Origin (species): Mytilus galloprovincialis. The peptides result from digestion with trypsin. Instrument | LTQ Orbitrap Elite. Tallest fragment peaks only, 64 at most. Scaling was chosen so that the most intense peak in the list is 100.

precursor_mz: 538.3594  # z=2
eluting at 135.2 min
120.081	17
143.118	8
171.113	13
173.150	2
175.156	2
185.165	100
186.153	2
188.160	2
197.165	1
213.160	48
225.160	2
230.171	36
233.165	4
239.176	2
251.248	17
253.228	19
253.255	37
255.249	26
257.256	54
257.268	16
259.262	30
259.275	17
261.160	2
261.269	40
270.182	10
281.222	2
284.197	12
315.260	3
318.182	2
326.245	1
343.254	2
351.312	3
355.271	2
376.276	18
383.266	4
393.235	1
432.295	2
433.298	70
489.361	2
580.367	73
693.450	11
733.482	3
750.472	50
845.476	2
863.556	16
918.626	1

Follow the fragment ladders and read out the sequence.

With a charge of 2+, the precursor at m/z 538.3594 amounts to 1074.704 Da as a neutral molecule.

y ions in order from the C-terminus, measured from water plus a proton (19.018):
y1 376.276: +357.258 = K(+229.16)
y2 433.298: +57.022 = G
y3 580.367: +147.069 = F
y4 693.450: +113.083 = L/I
y5 750.472: +57.022 = G
y6 863.556: +113.084 = L/I
Final y -> MH+: 212.16 = a gap (could be L/I + V, in either order)

b series | from N-terminus | start H+ (1.007):
b2 213.160: +212.153 = a gap (could be L/I + V, in either order)
b3 326.245: +113.085 = L/I
b4 383.266: +57.021 = G

Result: [212.153]LGLFGK[TMT6plex], incomplete where a mass is shown. Any L could be I.

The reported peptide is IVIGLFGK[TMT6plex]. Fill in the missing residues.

212.153 Da is IV, whose residues add up to 212.152.
Total: 1074.700 Da calculated, 1074.704 Da from the precursor.

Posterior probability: 0.99
Fragment annotation: 376.276 y1, 433.298 y2, 580.367 y3, 693.450 y4, 750.472 y5, 863.556 y6, 213.160 b2, 326.245 b3, 383.266 b4, 185.165 a2, 355.271 a4, 143.118 internal IG-28, 171.113 internal IG, 233.165 internal LF-28, 261.160 internal LF, 270.182 internal VIG, 284.197 internal IGL, 318.182 internal GLF, 120.081 F immonium, 230.171 whole tag